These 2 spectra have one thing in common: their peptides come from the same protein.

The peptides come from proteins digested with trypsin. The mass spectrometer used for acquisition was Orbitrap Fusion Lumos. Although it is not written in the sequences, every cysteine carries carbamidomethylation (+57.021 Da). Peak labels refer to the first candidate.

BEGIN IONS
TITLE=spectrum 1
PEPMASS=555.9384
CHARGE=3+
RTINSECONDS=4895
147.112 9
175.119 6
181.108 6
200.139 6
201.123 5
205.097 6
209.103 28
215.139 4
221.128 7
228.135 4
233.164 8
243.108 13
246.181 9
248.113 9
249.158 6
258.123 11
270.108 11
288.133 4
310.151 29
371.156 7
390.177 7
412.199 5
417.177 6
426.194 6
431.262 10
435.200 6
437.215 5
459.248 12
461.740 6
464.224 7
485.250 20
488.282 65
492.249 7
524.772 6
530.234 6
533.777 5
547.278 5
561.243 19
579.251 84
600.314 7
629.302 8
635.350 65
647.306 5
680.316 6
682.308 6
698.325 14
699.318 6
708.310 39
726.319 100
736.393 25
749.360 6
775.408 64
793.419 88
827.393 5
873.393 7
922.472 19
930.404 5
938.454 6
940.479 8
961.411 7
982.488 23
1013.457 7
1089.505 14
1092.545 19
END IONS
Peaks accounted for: {"y1": 147.112, "y2": 246.181, "y4": 431.262, "y5": 488.282, "y6": 635.350, "y7": 736.393, "y8": 793.419, "y9": 940.479, "b2": 209.103, "b3": 310.151, "b5": 464.224, "b6": 579.251, "b7": 726.319, "b8": 873.393, "b9": 930.404, "y8-H2O": 775.408, "y9-H2O": 922.472, "y9-H2O++": 461.740, "b6-H2O": 561.243, "b7-H2O": 708.310, "a2": 181.108, "a7": 698.325, "internal QV-CO": 200.139, "internal FG": 205.097, "internal QV": 228.135, "internal GGQ": 243.108, "internal PGD": 270.108, "internal TPGD": 371.156, "internal FGGQ": 390.177, "internal PGDF": 417.177}
Possible identities: {"HATPGDFFGTFGGQVK": "99%"}

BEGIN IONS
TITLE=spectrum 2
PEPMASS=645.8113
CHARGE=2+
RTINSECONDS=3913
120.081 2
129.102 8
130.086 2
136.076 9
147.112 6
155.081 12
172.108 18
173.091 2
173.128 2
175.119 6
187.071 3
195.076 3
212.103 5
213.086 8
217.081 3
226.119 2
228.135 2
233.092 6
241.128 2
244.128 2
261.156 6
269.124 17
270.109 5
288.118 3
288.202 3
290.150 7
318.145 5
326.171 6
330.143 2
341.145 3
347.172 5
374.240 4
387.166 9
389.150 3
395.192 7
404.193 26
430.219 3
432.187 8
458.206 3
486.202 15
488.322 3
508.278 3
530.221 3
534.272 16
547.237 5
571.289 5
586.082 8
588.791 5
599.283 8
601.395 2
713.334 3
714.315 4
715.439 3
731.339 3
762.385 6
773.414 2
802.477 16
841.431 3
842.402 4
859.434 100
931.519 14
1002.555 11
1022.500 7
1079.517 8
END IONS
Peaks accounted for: {"y1": 147.112, "y2": 261.156, "y3": 374.240, "y4": 534.272, "y6": 762.385, "y7": 859.434, "y7++": 430.219, "y8": 1022.500, "y9": 1079.517, "y10++": 588.791, "b3": 212.103, "b4": 269.124, "b5": 432.187, "y1-H2O": 129.102, "y1-NH3": 130.086, "y2-NH3": 244.128, "y7-H2O": 841.431, "y7-NH3": 842.402, "a4": 241.128, "a5": 404.193, "internal GP": 155.081, "internal PD": 213.086, "internal LN": 228.135, "internal PGY": 318.145, "internal PDI": 326.171, "internal DIC": 389.150, "internal PDIC": 486.202, "internal PGYPD": 530.221, "internal PDICL": 599.283, "immonium Y": 136.076}
Possible identities: {"GGPGYPDICLNK": "99%"}
Another precursor seems to contribute: ADTAESNLSLIR (2+, m/z 645.34): y1 175.119, b2 187.071, b3 288.118, y2 288.202, y4 488.322, y7 802.477, y8 931.519, y9 1002.555

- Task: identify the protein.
  Cilia-and flagella-associated protein 96 (g.48481, A0A1B6FZX7, Cuerna arida).

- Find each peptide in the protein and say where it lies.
  HATPGDFFGTFGGQVK (110-125), GGPGYPDICLNK (152-163).

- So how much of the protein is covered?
  The coverage comes to 28 of 313 residues, or 9%.